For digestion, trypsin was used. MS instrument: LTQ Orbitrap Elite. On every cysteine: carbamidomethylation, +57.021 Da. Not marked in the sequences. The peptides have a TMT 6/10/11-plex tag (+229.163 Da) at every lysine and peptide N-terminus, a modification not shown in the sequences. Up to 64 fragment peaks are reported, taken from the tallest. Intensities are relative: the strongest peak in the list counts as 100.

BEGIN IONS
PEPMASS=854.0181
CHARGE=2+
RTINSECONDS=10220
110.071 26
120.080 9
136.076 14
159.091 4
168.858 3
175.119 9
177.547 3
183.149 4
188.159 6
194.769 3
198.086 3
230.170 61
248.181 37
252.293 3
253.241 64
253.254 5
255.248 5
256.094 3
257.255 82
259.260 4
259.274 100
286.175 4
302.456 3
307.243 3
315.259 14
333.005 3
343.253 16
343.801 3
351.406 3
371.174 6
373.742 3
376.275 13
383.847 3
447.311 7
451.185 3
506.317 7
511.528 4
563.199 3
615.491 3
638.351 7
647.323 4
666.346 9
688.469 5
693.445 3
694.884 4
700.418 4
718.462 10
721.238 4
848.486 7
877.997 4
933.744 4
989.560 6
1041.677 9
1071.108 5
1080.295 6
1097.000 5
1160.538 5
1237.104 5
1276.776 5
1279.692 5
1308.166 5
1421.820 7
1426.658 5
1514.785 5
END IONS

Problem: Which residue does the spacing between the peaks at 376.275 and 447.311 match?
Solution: The gap is 71.036, which matches alanine (A), residue mass 71.037.

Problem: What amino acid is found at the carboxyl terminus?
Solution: K, lysine.

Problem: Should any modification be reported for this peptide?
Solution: Nope.

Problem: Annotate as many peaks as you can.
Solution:
ion	m/z
y1+	376.275
y2+	447.311
y5+	718.462
y8+	1041.677
b1+	343.253
b2+	506.317
b3+	666.346
b6+	989.560
a1+	315.259
a3+	638.351
immonium Y	136.076
intact tag	230.170

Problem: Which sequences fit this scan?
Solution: IYCPLLATVAK
Est. probability: 99%
Not ruled out: nothing close

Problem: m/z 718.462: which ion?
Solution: The ion y5+ gives the peak at m/z 718.462; it corresponds to the last 5 residues (ATVAK), charge 1+.

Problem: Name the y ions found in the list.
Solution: y1, y2, y5 and y8.

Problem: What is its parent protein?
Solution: W2 domain-containing protein (MGAL_10B054127, A0A8B6D9H8), residues 327 to 337.